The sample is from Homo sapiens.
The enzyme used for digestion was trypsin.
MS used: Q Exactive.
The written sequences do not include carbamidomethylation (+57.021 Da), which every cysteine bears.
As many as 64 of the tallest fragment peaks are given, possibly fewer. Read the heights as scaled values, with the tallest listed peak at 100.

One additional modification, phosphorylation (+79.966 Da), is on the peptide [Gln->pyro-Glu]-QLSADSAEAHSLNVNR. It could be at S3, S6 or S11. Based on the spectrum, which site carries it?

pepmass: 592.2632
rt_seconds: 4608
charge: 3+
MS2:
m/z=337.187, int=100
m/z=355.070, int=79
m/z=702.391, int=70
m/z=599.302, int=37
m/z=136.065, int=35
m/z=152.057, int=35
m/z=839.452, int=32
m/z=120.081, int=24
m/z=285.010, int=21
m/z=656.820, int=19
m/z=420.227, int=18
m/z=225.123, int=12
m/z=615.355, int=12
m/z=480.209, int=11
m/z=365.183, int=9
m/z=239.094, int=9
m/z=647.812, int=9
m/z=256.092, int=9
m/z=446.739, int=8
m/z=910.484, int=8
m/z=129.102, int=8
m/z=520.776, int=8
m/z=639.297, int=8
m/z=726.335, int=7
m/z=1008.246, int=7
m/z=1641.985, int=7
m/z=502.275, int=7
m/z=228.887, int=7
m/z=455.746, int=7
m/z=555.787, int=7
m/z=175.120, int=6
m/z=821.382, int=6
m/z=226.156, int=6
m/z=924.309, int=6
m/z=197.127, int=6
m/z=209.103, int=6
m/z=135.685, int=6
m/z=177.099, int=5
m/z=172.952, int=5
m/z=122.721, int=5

There is a fit between y11(2+) at 599.302 and y12(2+) at 656.820 and S3, and none between y11(2+) at 599.302 and y12(2+) at 656.820 and S6. Checked against y11(2+) at 599.302, y6 at 702.391 and y7 at 839.452: S3 fits, no fit for S11. The peptide is [Gln->pyro-Glu]-QLS[Phospho]ADSAEAHSLNVNR; the site is S3.

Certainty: confident
Identified fragments:
y6	702.391
y11(2+)	599.302
y7	839.452
y12(2+)	656.820
y7(2+)	420.227
b2	225.123
y5	615.355
b5-H3PO4	480.209
b4-H3PO4	365.183
y12-H2O(2+)	647.812
y8-H2O(2+)	446.739
y8	910.484
y4	502.275
y8(2+)	455.746
y10(2+)	555.787
y1	175.120
a2	197.127
int AH	209.103